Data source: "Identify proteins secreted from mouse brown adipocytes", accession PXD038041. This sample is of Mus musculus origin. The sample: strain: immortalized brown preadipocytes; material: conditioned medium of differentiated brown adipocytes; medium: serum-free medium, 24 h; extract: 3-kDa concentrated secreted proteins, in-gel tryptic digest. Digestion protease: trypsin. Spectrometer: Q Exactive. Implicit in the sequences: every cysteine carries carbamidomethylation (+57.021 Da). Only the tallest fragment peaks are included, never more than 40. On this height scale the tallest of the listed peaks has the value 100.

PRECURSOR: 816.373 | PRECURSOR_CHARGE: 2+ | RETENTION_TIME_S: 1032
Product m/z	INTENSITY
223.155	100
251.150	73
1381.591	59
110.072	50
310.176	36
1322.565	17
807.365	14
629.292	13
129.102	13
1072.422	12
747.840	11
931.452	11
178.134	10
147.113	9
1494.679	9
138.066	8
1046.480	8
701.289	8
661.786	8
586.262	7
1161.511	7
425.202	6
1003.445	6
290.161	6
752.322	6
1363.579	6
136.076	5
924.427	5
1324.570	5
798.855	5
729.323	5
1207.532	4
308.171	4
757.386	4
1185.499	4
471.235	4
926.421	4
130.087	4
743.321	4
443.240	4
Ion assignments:
- 110.072: imm H
- 129.102: y1-H2O
- 130.087: y1-NH3
- 136.076: imm Y
- 147.113: y1
- 223.155: a2
- 251.150: b2
- 290.161: b3-H2O
- 308.171: b3
- 310.176: y2
- 425.202: y3
- 443.240: a4
- 471.235: b4
- 586.262: b5
- 629.292: y5
- 661.786: b12^2+
- 701.289: b6
- 743.321: b13^2+
- 747.840: y13^2+
- 757.386: y6
- 807.365: prec-H2O^2+
- 931.452: y8
- 1003.445: b9
- 1046.480: y9
- 1161.511: y10
- 1207.532: b11
- 1322.565: b12
- 1324.570: y11
- 1363.579: y12-H2O
- 1381.591: y12
- 1494.679: y13
Match: HIGYDDSSKGFDYK
Match probability: 99%
Other candidates: nothing close
PTMs: none
Chemical formula: C73H102N18O25
Bonds covered: 11 of 13
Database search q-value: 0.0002
Species: Mus musculus
Residues whose order the peaks leave open: G10-F11